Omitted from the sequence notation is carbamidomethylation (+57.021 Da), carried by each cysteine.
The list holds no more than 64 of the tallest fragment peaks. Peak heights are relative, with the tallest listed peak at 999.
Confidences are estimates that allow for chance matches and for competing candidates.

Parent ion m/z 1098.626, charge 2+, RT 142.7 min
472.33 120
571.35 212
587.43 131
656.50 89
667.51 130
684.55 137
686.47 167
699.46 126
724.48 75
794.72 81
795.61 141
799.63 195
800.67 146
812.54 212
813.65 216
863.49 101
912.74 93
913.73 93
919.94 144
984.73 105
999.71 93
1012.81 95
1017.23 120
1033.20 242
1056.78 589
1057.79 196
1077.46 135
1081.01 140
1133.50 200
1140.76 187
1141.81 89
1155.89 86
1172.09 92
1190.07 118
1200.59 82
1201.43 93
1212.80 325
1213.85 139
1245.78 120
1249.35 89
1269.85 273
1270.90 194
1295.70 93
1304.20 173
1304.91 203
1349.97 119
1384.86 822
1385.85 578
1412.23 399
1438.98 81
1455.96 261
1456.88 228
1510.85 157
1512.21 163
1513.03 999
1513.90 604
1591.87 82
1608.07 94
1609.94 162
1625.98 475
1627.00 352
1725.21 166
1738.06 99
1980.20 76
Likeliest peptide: MNILVIGAN(deam)GGVGSLLVQQLAK (confidence 95%)
PTMs: deamidation on N9 | Formula: C97H170N26O29S | Theoretical neutral mass: 2195.2348 Da | Backbone bonds with an ion: 16 of 21 | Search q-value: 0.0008 | From protein: Uncharacterized protein (NWMN_2048, A0A0H3KI18) | Taxon: Staphylococcus aureus | Observed mass: 2195.237 Da | Stretches of unproven order: N2-L4, Q19-K22
Identified fragments: b4 at 472.33, b5 at 571.35, y5 at 587.43, a6 at 656.50, b6-NH3 at 667.51, b6 at 684.55, y6 at 686.47, b7-NH3 at 724.48, b8-NH3 at 795.61, y7 at 799.63, b8 at 812.54, y17²⁺ at 813.65, y8 at 912.74, b10 at 984.73, y9 at 999.71, y21²⁺ at 1033.20, y10 at 1056.78, y10 M+1 at 1057.79, b12 at 1140.76, b12 M+1 at 1141.81, y11 at 1155.89, y12 at 1212.80, y12 M+1 at 1213.85, y13 at 1269.85, y13 M+1 at 1270.90, y14 at 1384.86, y14 M+1 at 1385.85, y15 at 1455.96, y15 M+1 at 1456.88, b16 at 1510.85, y16 at 1513.03, y16 M+1 at 1513.90, b17 at 1609.94, y17 at 1625.98, y17 M+1 at 1627.00, y18 at 1725.21, b18 at 1738.06

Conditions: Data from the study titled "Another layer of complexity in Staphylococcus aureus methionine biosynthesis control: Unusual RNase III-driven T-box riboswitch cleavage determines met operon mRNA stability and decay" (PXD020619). Source organism: Staphylococcus aureus subsp. aureus str. Newman. Digest: trypsin. Fragmentation | CID. Fragment m/z values are accurate only to about 0.5.